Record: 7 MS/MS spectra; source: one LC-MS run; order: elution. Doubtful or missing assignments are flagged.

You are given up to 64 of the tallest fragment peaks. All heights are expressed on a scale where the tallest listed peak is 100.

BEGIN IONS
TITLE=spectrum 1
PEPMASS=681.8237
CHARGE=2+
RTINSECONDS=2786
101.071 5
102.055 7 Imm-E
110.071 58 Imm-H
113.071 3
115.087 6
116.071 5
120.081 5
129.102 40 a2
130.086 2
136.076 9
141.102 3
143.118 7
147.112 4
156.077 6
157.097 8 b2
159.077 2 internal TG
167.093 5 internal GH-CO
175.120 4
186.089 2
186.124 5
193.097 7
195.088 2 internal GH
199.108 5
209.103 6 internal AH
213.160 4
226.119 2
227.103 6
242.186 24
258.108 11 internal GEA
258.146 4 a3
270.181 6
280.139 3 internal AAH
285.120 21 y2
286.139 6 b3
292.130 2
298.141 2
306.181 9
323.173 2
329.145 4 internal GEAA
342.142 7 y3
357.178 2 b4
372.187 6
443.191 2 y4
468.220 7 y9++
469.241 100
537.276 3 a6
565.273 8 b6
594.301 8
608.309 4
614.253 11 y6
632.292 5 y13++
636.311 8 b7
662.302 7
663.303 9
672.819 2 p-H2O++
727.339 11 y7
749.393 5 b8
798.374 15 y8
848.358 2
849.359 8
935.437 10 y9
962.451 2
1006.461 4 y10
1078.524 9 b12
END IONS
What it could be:
- VGEAAHALGNTGHE 0.99
Theoretical neutral mass: 1361.6324 Da
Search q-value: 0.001
Protein match: Dermokine (DMKN, Q6E0U4)
Residues: 99-112
Organism: Homo sapiens

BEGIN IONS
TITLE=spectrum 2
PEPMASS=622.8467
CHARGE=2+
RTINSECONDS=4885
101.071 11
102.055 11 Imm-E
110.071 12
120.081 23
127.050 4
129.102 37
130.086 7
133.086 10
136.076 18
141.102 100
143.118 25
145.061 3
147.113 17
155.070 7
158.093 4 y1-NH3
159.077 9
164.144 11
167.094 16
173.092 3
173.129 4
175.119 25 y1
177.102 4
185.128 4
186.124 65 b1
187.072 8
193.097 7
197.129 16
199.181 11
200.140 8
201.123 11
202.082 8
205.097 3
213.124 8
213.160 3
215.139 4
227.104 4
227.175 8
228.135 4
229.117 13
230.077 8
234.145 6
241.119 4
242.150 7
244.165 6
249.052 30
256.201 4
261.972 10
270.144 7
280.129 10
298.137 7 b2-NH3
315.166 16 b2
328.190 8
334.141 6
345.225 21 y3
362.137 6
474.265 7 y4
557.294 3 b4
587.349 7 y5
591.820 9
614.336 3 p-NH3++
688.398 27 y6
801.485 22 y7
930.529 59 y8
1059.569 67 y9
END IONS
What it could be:
- [Carbamidomethyl]-KEELTLEGIR 0.75
- K[Carbamidomethyl]EELTLEGIR 0.10
Protein match: Eukaryotic initiation factor 4A-I (EIF4A1, P60842)
Residues: 238-247
Organism: Homo sapiens

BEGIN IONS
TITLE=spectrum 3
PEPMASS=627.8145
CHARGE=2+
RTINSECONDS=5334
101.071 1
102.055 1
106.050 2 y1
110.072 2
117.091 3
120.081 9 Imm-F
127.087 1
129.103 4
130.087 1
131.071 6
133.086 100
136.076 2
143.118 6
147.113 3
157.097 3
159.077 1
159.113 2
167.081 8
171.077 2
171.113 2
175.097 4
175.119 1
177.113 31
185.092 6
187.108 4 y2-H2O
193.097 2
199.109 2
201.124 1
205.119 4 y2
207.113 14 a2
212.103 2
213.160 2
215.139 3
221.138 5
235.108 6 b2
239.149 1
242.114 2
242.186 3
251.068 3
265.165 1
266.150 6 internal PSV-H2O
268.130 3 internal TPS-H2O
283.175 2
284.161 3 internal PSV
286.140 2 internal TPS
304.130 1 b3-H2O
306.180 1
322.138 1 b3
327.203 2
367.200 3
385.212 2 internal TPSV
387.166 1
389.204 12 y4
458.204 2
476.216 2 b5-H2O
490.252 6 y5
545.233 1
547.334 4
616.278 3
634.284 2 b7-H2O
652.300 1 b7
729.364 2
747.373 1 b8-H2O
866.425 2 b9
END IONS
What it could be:
- SFSTASAITPSVS 0.99
Theoretical neutral mass: 1253.6139 Da
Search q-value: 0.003
Protein match: Keratin, type II cytoskeletal 5 (KRT5, P13647)
Residues: 16-28
Organism: Homo sapiens

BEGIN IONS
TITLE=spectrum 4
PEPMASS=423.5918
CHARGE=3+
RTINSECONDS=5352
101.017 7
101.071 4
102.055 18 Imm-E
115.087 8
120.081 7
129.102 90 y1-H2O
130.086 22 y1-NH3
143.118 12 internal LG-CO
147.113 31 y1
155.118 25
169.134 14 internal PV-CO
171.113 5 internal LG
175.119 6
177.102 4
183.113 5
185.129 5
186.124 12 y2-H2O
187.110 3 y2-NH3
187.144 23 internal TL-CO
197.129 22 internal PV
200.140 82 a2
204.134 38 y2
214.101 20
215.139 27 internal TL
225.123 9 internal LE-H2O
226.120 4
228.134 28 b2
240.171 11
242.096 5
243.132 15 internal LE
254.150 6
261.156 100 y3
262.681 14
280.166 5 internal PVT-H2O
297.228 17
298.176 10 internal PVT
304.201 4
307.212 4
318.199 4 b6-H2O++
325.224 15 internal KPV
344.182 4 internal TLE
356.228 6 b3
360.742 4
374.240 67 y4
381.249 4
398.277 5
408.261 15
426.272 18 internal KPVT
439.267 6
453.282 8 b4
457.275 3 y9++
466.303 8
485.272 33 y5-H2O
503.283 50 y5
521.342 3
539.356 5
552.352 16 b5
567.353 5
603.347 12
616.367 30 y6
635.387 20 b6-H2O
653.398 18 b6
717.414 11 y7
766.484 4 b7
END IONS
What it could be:
- [Carbamidomethyl]-GIKPVTLELGGK 0.70
- something unlisted 0.30

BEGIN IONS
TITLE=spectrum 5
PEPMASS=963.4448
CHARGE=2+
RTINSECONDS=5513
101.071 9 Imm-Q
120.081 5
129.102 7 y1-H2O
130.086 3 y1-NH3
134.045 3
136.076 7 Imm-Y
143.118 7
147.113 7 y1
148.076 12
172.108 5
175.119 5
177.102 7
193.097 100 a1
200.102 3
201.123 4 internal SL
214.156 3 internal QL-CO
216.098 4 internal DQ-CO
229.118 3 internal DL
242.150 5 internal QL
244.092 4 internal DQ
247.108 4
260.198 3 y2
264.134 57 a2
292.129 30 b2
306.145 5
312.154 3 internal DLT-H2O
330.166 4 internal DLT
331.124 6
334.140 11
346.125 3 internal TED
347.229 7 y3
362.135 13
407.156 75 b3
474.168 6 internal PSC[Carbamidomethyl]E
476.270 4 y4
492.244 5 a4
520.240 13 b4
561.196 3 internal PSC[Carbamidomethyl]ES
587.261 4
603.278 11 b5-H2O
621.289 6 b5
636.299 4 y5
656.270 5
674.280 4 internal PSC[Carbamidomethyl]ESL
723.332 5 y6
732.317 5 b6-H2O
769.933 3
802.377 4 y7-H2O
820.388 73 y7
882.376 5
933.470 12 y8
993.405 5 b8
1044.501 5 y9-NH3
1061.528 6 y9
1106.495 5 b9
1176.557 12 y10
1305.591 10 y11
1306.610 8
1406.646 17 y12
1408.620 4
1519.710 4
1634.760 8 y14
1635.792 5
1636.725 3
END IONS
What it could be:
- [Carbamidomethyl]-YADLTEDQLPSC[Carbamidomethyl]ESLK 0.70
- something unlisted 0.30

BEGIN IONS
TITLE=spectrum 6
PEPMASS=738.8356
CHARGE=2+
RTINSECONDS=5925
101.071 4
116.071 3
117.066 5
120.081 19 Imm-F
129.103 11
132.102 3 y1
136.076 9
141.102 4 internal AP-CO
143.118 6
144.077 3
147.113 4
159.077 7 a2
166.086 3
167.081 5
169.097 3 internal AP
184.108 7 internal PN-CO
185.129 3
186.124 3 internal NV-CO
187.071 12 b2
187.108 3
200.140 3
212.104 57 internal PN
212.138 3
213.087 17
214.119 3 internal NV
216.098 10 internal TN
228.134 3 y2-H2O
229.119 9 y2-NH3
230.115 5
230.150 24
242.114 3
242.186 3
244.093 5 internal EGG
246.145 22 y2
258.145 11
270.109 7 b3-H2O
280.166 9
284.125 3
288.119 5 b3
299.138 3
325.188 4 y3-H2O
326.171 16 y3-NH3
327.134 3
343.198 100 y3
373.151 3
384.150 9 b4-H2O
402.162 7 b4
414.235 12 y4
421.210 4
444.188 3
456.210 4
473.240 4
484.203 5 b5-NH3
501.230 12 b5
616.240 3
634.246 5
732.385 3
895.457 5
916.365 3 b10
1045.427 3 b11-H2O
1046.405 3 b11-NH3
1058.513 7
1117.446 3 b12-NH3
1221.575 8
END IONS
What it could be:
- DATNVGDEGGFAPNI 0.99
Theoretical neutral mass: 1475.6529 Da
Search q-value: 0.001

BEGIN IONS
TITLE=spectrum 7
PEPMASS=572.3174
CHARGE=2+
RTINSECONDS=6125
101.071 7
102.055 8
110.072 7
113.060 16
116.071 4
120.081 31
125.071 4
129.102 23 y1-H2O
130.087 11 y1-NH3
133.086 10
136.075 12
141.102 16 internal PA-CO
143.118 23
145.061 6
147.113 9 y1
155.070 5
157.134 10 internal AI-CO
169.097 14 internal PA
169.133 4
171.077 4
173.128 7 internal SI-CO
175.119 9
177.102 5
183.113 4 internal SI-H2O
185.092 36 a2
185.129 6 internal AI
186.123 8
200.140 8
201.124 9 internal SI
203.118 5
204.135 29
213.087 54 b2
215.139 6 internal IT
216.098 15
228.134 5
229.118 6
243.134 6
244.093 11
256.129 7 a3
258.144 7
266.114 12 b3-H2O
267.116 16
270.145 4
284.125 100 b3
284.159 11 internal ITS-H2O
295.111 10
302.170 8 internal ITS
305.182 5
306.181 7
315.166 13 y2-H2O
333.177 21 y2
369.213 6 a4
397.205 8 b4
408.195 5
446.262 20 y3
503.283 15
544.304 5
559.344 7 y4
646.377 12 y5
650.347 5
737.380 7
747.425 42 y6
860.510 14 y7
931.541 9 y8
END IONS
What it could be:
- DPAITSILE[Carbamidomethyl]K 0.75
- something unlisted 0.25

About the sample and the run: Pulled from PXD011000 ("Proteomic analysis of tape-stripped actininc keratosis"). The sample derives from Homo sapiens. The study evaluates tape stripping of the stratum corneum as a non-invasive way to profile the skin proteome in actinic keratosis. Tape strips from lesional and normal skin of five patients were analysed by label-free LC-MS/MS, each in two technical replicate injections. Digestion enzyme: trypsin. Instrument used: Q Exactive. Fragmentation used: HCD.